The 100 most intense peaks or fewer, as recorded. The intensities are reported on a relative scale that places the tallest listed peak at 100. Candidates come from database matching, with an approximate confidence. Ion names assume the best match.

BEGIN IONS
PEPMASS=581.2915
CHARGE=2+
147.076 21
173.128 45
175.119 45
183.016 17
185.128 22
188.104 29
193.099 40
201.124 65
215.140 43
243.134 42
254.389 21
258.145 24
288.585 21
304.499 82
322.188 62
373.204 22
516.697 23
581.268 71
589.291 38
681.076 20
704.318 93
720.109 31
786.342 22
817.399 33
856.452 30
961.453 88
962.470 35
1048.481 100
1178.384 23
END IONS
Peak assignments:
m/z 175.12: y_1+
m/z 589.29: y_5+
m/z 704.32: y_6+
m/z 817.40: y_7+
m/z 961.45: y_9+
m/z 1048.48: y_10+
m/z 201.12: b_2+
m/z 258.15: b_3+
m/z 173.13: a_2+
ID: LSGSLDEEVGR (99%)
Modified residues: none
Molecular formula: C47H80N14O20
Calculated monoisotopic mass: 1160.5673 Da
Error: +1.0 ppm
Intensity explained: 44%
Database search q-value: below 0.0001
Organism: Homo sapiens
Measured neutral mass: 1160.568 Da
Order not shown by the fragments: E7-G10

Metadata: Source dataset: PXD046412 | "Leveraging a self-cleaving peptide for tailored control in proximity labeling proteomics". The specimen is from Homo sapiens. Experimental condition: material: cells; extract: streptavidin pull-down of biotinylated proteins. The sample was digested using trypsin. Instrument: Q Exactive HF. Fragment m/z values are singly charged equivalents where a charge could be assigned, and as recorded otherwise.